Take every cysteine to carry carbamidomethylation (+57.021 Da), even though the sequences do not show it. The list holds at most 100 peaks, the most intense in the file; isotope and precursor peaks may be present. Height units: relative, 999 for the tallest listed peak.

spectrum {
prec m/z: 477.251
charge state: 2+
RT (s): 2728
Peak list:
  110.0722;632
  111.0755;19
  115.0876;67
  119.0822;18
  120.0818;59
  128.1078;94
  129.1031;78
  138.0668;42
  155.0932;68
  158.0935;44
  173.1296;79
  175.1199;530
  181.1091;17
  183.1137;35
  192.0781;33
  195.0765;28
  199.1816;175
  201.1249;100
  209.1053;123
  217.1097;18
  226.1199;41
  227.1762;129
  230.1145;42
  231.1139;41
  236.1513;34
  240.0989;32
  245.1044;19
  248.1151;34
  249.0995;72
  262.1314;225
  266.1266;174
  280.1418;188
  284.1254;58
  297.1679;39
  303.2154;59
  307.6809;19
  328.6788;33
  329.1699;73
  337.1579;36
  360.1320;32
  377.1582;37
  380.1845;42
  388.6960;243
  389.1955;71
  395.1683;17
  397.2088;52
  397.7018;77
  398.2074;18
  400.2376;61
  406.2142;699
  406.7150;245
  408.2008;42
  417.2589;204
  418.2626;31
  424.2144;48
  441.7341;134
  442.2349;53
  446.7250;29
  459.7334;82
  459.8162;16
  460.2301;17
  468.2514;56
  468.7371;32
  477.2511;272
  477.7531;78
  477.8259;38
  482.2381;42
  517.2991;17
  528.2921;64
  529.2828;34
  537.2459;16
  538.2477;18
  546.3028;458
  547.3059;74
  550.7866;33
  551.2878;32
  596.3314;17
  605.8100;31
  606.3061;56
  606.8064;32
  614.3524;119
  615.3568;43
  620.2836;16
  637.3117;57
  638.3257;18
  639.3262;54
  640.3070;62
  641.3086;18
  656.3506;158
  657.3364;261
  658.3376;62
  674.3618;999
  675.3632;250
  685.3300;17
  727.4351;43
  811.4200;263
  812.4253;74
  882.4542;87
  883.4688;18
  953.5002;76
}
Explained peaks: y5 674.3618, y6²⁺ 406.2142, immonium H 110.0722, y1 175.1199, y4 546.3028, parent²⁺ 477.2511, y6 811.4200, y5-NH3 657.3364, y5 13C 675.3632, y6²⁺ 13C 406.7150, b3-H2O 262.1314, y3 417.2589, b3 280.1418, internal HQ 266.1266, y5-H2O 656.3506, y7²⁺ 441.7341, internal AH 209.1053, y7 882.4542, parent²⁺ 13C 477.7531, y6-NH3²⁺ 397.7018, parent 953.5002, y6 13C 812.4253, y4 13C 547.3059, y5-NH3²⁺ 329.1699, a2 115.0876, y4-H2O 528.2921, y5-NH3 13C 658.3376, y2 303.2154, parent-H2O²⁺ 468.2514, y7²⁺ 13C 442.2349, y6-H2O²⁺ 397.2088, y1-NH3 158.0935, b4 408.2008, internal HQE-H2O 377.1582, y5-H2O²⁺ 328.6788, parent-NH3²⁺ 468.7371, y3 13C 418.2626, immonium H 13C 111.0755, y6-NH3²⁺ 13C 398.2074, internal HQE 395.1683, internal AH-CO 181.1091, b5 537.2459
First choice: AAHQENKR
Est. probability: 99%
Modified residues: none | Theoretical neutral mass: 952.4839 Da | Backbone bonds with an ion: 7 of 7 | Source protein: DCC-interacting protein 13-beta (APPL2, Q8NEU8) | Order taken from the database: none

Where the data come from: Origin (species): Homo sapiens. Fragmentation = HCD.